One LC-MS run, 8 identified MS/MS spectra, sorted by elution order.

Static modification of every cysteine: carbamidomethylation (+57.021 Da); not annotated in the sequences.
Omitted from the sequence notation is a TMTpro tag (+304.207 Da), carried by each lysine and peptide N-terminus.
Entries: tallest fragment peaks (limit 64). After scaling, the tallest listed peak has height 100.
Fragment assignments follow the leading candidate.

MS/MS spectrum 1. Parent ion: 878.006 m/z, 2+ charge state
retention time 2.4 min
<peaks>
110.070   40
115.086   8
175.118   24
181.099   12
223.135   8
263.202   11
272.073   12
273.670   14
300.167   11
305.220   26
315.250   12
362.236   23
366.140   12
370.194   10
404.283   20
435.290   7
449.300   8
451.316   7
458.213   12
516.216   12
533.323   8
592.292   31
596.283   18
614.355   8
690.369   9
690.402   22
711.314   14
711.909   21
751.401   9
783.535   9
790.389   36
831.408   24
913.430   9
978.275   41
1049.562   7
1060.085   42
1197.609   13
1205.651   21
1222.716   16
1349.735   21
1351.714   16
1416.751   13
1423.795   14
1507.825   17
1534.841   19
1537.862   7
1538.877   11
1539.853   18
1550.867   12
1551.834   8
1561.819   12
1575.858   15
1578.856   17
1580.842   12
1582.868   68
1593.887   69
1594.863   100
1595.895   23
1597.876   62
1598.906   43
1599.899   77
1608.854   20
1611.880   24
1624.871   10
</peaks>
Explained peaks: y1 175.118; y5 592.292; y7 790.389; y9 1351.714; b1 404.283; b2 533.323; b7 2+ 711.909; y8-NH3 1205.651
Best hit: VEKPTMQASR
Probability: 0.90
Modifications: only the fixed ones
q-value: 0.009
Observed mass: 1753.997 Da

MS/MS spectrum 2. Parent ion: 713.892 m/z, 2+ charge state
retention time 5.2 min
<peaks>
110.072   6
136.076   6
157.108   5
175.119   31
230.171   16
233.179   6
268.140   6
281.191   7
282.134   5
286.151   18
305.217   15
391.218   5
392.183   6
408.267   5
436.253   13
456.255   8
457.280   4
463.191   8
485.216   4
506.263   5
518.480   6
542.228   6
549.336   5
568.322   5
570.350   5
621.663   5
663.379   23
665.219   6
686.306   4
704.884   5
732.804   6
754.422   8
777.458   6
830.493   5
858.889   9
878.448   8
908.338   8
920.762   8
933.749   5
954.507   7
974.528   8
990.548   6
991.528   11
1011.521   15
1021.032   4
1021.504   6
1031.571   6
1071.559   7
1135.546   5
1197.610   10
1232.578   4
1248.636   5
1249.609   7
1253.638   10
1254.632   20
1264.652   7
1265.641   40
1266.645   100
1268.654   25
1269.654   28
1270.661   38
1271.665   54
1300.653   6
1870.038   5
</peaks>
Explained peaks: y1 175.119; y7 878.448; y8 991.528; b1 436.253; b2 549.336; b3 663.379; b5 954.507; b6 1011.521; y1-H2O 157.108; y2-NH3 286.151; y4-NH3 456.255; precursor-H2O 2+ 704.884; internal NYQG 463.191; imm Y 136.076
Best hit: MLNYQGLQR
Probability: 0.99
Modifications: only the fixed ones
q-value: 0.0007
Observed mass: 1425.769 Da

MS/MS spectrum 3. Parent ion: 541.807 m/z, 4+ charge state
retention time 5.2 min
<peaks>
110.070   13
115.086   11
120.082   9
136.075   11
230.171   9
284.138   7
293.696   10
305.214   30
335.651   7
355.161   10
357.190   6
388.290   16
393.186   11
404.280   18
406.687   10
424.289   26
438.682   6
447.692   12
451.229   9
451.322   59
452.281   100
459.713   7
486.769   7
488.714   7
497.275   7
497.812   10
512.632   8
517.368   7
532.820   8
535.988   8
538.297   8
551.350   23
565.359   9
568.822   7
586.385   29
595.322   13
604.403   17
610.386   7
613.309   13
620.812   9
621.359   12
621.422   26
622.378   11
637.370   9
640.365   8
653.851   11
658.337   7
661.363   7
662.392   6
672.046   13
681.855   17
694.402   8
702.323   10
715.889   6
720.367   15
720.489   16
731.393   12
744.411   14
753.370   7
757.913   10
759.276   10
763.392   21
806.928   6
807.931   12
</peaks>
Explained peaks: y1 451.322; y3 621.422; y4 720.489; b1 452.281; b2 551.350; y3-NH3 604.403; y9-H2O 2+ 621.359; b11-H2O 2+ 763.392; a1 424.289; internal PQE 355.161; internal GPHT 393.186; imm H 110.070; imm F 120.082; cleaved tag 305.214
Best hit: FVPQEM(ox)GPHTVAVK
Probability: 0.90
Modifications: oxidation on M6
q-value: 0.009
Observed mass: 2163.199 Da

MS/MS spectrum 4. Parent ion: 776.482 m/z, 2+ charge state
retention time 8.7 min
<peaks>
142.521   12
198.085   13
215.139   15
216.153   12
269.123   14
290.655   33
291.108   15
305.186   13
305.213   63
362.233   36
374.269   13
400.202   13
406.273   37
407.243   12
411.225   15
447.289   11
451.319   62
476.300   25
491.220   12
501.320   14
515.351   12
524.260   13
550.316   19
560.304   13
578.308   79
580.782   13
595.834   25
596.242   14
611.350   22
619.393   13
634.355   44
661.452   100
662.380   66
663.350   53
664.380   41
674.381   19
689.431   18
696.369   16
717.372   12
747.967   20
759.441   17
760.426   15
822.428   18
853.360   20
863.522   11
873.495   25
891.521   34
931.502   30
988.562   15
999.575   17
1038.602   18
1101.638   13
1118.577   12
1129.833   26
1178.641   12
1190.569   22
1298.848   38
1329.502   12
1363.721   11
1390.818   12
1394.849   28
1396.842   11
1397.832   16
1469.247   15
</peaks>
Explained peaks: y1 451.319; y3 661.452; b3 578.308; b6 891.521; b7 988.562; b8 1101.638; b3-H2O 560.304; b5-H2O 760.426; b6-H2O 873.495; a3 550.316; cleaved tag 305.213
Best hit: SGEISLPIK
Probability: 0.90
Modifications: only the fixed ones
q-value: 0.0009
Observed mass: 1550.949 Da

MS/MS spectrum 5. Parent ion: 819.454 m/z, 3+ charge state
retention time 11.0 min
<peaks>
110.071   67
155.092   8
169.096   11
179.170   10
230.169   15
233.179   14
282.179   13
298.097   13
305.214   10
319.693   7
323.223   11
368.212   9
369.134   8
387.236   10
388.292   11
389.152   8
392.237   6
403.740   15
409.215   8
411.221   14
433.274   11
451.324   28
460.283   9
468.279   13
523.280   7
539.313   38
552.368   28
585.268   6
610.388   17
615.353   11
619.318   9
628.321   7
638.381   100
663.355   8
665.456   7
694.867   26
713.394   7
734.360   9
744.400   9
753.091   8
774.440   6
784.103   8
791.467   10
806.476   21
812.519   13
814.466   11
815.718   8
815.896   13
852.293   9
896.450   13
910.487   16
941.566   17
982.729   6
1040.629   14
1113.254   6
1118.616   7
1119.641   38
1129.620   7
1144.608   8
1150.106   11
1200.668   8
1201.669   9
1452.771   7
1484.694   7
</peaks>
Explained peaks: y1 451.324; y2 552.368; y3 665.456; y4 812.519; y5 941.566; y6 1040.629; y7 1200.668; b1 468.279; b2 539.313; b3 638.381; b5 806.476; b8 1119.641; b13 2+ 896.450; a3 610.388; internal PA 169.096; internal HC 298.097; internal AHC 369.134; internal CVE 389.152; internal PALEAH 619.318; imm H 110.071; cleaved tag 305.214; y7 13C 1201.669
Best hit: YAVPALEAHCVEFLTK
Probability: 0.99
Modifications: only the fixed ones
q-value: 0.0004
Observed mass: 2455.340 Da

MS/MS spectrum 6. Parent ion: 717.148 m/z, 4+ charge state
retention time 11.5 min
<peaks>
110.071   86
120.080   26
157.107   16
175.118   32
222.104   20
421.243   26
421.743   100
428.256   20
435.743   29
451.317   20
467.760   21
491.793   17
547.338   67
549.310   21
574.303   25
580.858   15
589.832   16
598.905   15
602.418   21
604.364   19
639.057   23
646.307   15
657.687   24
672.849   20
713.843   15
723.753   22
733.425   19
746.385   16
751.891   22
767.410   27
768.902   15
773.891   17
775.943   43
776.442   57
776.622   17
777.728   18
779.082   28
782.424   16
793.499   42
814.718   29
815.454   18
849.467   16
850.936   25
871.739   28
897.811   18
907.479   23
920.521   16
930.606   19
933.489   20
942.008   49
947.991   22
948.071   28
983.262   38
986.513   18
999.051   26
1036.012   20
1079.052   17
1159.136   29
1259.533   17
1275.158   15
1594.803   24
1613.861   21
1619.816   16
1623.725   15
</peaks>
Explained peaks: y1 175.118; y7 815.454; y11 2+ 775.943; y12 2+ 849.467; y14 2+ 942.008; b2 547.338; b3 733.425; b4 2+ 435.743; b6 2+ 549.310; b18 3+ 897.811; y1-H2O 157.107; y11-NH3 2+ 767.410; y14-NH3 2+ 933.489; internal KDEV 776.442; imm H 110.071; imm F 120.080
Best hit: IEWHLNAFSTKDEVIEAVR
Probability: 0.99
Modifications: only the fixed ones
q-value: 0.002
Observed mass: 2864.563 Da

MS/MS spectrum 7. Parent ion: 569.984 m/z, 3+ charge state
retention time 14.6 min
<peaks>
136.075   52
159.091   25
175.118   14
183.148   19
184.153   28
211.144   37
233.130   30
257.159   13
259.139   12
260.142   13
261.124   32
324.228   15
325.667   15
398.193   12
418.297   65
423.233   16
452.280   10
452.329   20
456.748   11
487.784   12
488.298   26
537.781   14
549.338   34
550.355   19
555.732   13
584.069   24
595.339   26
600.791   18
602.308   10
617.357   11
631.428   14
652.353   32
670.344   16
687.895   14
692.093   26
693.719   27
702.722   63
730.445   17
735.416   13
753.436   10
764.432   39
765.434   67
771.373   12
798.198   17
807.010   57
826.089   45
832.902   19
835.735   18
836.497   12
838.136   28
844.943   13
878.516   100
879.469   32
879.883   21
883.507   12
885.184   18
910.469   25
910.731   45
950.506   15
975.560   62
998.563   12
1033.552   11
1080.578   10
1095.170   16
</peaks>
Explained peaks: y1 175.118; y5 617.357; y6 730.445; b1 418.297; b2 549.338; b3 735.416; y2-NH3 257.159; imm W 159.091
Best hit: IMWNELETLVR
Probability: 0.90
Modifications: only the fixed ones
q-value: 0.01
Observed mass: 1706.930 Da

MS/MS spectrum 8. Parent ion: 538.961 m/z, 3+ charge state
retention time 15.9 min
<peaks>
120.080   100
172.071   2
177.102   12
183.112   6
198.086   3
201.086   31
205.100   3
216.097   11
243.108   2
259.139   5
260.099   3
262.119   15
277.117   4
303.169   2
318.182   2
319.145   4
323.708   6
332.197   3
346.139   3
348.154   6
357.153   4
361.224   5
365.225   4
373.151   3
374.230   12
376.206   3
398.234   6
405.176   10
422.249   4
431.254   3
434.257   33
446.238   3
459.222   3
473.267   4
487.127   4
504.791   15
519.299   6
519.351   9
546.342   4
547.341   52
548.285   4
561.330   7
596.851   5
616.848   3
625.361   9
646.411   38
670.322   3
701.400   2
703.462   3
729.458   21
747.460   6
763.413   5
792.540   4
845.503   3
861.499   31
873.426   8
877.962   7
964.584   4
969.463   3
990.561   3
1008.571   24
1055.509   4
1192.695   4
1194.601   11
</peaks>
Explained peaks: y9 969.463; b1 434.257; b2 547.341; b3 646.411; b4 747.460; b5 861.499; b6 1008.571; b8 1192.695; y2-H2O 201.086; y3-H2O 348.154; y4-H2O 405.176; b6-H2O 990.561; a2 519.351; internal TN-H2O 198.086; internal TN 216.097; internal NF 262.119; internal FE 277.117; internal FLA 332.197; internal NFLA 446.238; imm F 120.080
Best hit: EIVTNFLAGFEA
Probability: 0.99
Modifications: only the fixed ones
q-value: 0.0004
Observed mass: 1613.861 Da

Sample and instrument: Material from Homo sapiens was analysed. Urea lysis, LysC/trypsin digestion, HLB desalting, TMT labelling with a pooled internal standard per batch, high-pH reversed-phase offline fractionation, nano C18 180-min gradient, data-dependent HCD MS/MS on Orbitrap Astral. Sample conditions: run type: fraction series; material: spinal cord tissue; extract: high-pH reversed-phase peptide fraction; fraction: 05. For digestion, trypsin was used. Spectra from Orbitrap Astral, fragmentation method HCD.